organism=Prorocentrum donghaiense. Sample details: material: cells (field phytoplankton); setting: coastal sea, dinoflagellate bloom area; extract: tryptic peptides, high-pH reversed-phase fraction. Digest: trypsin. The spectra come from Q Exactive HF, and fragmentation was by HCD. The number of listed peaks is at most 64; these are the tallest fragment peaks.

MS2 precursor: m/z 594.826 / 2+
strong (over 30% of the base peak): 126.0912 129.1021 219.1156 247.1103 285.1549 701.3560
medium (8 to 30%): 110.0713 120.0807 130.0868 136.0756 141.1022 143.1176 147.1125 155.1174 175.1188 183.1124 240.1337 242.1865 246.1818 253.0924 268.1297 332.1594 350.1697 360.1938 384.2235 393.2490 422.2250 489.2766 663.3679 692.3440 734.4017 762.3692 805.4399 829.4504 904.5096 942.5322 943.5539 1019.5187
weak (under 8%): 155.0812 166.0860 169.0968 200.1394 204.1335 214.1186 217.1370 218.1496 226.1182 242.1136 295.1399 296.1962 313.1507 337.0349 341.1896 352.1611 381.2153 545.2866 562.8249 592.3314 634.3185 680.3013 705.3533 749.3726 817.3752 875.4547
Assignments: 175.1188 y1, 489.2766 y4, 701.3560 y6, 829.4504 y7, 942.5322 y8, 247.1103 b2, 360.1938 b3, 183.1124 b2-CH4SO, 296.1962 b3-CH4SO, 219.1156 a2, 562.8249 precursor-CH4SO(2+)
Interpretation: M[+15.9949]VLKPDNTVR
Estimated confidence: probable, 95%
PTMs: oxidation on M1
Formula: C50H89N15O16S
Intensity explained: 32%
Cleavages seen: 5 of 9
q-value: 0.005
Precursor neutral mass: 1187.637 Da
Order taken from the database: M1-V2, P5-D6, N7-V9